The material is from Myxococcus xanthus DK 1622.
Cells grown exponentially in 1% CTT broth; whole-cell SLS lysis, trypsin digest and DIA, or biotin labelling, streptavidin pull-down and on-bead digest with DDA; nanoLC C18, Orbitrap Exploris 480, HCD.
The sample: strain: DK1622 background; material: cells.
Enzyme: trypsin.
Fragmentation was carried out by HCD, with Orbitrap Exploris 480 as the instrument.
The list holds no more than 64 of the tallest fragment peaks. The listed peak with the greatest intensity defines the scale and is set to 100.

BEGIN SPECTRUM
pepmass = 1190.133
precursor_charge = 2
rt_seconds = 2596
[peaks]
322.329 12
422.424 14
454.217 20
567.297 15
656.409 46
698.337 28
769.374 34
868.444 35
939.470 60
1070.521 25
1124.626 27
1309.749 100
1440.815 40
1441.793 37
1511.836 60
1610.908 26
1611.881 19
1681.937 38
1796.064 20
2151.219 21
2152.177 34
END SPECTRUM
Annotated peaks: [(656.409, "y6"), (1309.749, "y12"), (1440.815, "y13"), (1511.836, "y14"), (1610.908, "y15"), (1681.937, "y16"), (1124.626, "y22++"), (454.217, "b5"), (698.337, "b7"), (769.374, "b8"), (868.444, "b9"), (939.470, "b10"), (1070.521, "b11"), (567.297, "int. PPGAML")]
Candidate peptides: {"MPPGAMLAVAMPESQVLPLLTGR": 0.90}
Modified residues: none | Formula: C105H179N27O29S3 | Monoisotopic mass: 2378.2524 Da | Backbone bonds with an ion: 8 of 22 | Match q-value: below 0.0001 | Protein: Non-ribosomal peptide synthetase/polyketide synthase (MXAN_3779, Q1D5W2) | Protein positions: 7080-7102 | Organism: Myxococcus xanthus | Observed mass: 2378.251 Da | Order taken from the database: P2-A5, M6-L7, P12-L17, P18-R23